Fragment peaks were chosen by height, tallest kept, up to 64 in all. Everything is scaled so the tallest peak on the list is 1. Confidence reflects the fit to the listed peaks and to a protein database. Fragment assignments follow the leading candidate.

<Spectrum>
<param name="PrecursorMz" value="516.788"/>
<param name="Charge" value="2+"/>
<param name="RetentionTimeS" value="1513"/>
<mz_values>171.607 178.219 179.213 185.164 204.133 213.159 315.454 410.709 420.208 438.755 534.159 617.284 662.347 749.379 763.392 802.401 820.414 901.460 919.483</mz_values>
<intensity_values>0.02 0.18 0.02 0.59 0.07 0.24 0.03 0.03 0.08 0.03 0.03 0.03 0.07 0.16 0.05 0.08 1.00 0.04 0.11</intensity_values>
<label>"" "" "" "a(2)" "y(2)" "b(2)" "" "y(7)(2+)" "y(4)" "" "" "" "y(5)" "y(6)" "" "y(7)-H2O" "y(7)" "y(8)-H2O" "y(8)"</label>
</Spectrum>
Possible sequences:
  LVASK[+114.0429]TDGK (confidence 99%)
Mods: a diglycine remnant of ubiquitin on K5
Chemical formula: C43H77N13O16
Calculated mass: 1031.5611 Da
Share of listed intensity explained: 86%
Cleavages seen: 6 of 8
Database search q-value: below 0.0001
Measured neutral mass: 1031.561 Da

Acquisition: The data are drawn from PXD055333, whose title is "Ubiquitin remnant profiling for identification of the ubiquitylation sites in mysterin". Taxon: Homo sapiens. Experimental condition: strain: HEK293T; material: cells; genotype: mysterin RZ finger mutant (H4509A) overexpression; extract: K-ε-GG ubiquitin remnant peptide enrichment. Enzyme used for proteolysis: trypsin. Mass spectrometer Orbitrap Fusion Lumos, fragmentation HCD.